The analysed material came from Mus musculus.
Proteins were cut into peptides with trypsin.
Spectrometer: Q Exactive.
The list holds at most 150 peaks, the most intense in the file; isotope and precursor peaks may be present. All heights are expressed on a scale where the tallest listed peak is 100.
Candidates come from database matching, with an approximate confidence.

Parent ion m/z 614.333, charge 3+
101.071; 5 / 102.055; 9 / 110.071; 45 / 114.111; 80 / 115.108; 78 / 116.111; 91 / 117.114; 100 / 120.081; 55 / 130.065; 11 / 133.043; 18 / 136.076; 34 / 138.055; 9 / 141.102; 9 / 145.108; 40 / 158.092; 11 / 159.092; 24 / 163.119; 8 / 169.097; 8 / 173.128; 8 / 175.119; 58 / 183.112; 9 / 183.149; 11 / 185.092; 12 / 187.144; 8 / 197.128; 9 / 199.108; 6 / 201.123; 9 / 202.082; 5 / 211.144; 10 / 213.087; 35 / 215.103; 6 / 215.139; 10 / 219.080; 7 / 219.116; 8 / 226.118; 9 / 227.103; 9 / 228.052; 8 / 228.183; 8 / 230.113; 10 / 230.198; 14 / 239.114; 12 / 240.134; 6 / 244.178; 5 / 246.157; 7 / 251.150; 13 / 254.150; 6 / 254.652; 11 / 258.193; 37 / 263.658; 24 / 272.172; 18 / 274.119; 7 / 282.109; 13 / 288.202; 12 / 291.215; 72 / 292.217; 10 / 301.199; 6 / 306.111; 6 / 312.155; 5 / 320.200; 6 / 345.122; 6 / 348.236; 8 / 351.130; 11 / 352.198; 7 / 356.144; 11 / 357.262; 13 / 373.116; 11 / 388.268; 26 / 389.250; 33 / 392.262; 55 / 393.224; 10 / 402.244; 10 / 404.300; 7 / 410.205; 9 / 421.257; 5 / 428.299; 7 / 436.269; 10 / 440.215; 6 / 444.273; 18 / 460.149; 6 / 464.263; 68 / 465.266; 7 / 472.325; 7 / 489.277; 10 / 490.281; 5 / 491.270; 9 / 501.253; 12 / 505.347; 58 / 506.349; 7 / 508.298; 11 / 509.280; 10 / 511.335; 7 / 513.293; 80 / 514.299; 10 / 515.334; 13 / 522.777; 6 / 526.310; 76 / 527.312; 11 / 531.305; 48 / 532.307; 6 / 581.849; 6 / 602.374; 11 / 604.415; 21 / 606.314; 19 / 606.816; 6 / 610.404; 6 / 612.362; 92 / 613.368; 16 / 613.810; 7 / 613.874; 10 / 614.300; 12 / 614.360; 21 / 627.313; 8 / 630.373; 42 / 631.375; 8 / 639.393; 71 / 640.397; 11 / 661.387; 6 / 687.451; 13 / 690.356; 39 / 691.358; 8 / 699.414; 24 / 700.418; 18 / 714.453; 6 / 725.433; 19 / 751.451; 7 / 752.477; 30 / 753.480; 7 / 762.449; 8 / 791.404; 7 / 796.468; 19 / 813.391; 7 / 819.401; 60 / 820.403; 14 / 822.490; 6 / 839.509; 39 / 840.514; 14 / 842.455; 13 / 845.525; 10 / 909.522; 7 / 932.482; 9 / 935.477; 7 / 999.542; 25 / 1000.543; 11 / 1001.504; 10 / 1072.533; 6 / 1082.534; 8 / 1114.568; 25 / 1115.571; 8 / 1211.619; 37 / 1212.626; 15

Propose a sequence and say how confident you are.
(itraq4)-LWSVPDC(cam)SLLHTLR, secure, 99%

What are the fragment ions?
117.114 = tag reporter, 612.362 = b4-18, 116.111 = tag reporter, 513.293 = b3-18, 114.111 = tag reporter, 115.108 = tag reporter, 526.310 = y4, 639.393 = y5, 175.119 = y1, 531.305 = b3, 110.071 = imm. H, 630.373 = b4, 145.108 = cleaved tag, 839.509 = y7, 690.356 = y12-18^2+, 1211.619 = y10, 258.193 = b1, 213.087 = internal-PD, 389.250 = y3, 752.477 = y6, 1114.568 = y9, 999.542 = y8, 159.092 = imm. W, 263.658 = y4^2+, 606.314 = y10^2+, 133.043 = imm. C(cam), 444.273 = b2, 613.368 = b4-18 isotope, 1212.626 = y10 isotope, 840.514 = y7 isotope, 230.198 = a1, 842.455 = b6, 251.150 = internal-LH, 185.092 = internal-PD-28, 288.202 = y2, 239.114 = internal-HT, 508.298 = y4-18, 527.312 = y4 isotope, 373.116 = internal-PDC(cam), 254.652 = y4-18^2+, 1000.543 = y8 isotope, 158.092 = y1-17, 602.374 = a4, 640.397 = y5 isotope, 514.299 = b3-18 isotope, 509.280 = y4-17, 215.139 = internal-TL, 491.270 = y8-18^2+, 201.123 = internal-SL, 183.112 = internal-SL-18, 197.128 = internal-VP, 631.375 = b4 isotope, 187.144 = internal-TL-28, 1115.571 = y9 isotope, 173.128 = internal-SL-28, 352.198 = internal-LHT, 753.480 = y6 isotope, 274.119 = internal-WS, 532.307 = b3 isotope, 320.200 = y5^2+, 460.149 = internal-PDC(cam)S, 606.816 = y10^2+ isotope, 822.490 = y7-17, 312.155 = internal-VPD

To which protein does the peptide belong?
U4/U6 small nuclear ribonucleoprotein Prp4 (Prpf4, Q9DAW6), residues 256 to 269.